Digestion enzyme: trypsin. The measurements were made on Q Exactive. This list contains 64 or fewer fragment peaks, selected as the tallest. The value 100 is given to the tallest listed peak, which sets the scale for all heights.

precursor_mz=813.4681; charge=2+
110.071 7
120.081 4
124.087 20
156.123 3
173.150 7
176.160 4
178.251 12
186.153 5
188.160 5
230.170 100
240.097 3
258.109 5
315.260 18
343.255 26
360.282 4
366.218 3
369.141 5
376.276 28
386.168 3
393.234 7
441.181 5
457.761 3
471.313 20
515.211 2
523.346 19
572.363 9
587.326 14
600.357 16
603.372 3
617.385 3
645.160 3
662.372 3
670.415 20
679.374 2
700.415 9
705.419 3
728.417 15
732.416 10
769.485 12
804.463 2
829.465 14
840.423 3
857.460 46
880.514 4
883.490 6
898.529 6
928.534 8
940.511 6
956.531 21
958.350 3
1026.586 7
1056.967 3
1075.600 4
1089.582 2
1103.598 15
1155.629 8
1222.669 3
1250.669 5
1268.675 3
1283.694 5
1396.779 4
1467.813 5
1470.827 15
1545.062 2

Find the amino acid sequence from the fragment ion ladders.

Neutral precursor mass: 1624.922 Da, from m/z 813.4681 at charge 2+.

y ladder, read from the C-terminal end, beginning with water plus a proton (19.018):
y1 376.276: +357.258 = K(+229.16)
y2 523.346: +147.070 = F
y3 670.415: +147.069 = F
y4 769.485: +99.070 = V
y5 898.529: +129.044 = E
y6 1026.586: +128.057 = Q
y7 1155.629: +129.043 = E
y8 1283.694: +128.065 = Q
Last y ion to MH+: 342.23 = L/I with the terminal +229.16

b series read N-terminus first; origin at a proton (1.007):
b1 343.255: +342.248 = L/I with the terminal +229.16
b2 471.313: +128.058 = Q
b3 600.357: +129.044 = E
b4 728.417: +128.060 = Q
b5 857.460: +129.043 = E
b6 956.531: +99.071 = V
b7 1103.598: +147.067 = F
b8 1250.669: +147.071 = F
Going from the last b ion to the whole peptide (MH+ minus water): 357.25 = K(+229.16)

It matches [TMT6plex]-LQEQEVFFK[TMT6plex], which is 1624.923 Da by calculation. The steps do not tell L from I, so the letters chosen there are not shown by the ladders.

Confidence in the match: confident
Peaks accounted for: {"120.081": "imm(F)", "230.170": "whole tag", "240.097": "int(QE-H2O)", "258.109": "int(QE)", "315.260": "a1", "343.255": "b1", "376.276": "y1", "386.168": "int(QEQ)", "471.313": "b2", "515.211": "int(QEQE)", "523.346": "y2", "572.363": "a3", "600.357": "b3", "670.415": "y3", "728.417": "b4", "769.485": "y4", "804.463": "prec-H2O++", "829.465": "a5", "857.460": "b5", "880.514": "y5-H2O", "898.529": "y5", "928.534": "a6", "956.531": "b6", "1026.586": "y6", "1075.600": "a7", "1103.598": "b7", "1155.629": "y7", "1222.669": "a8", "1250.669": "b8", "1283.694": "y8"}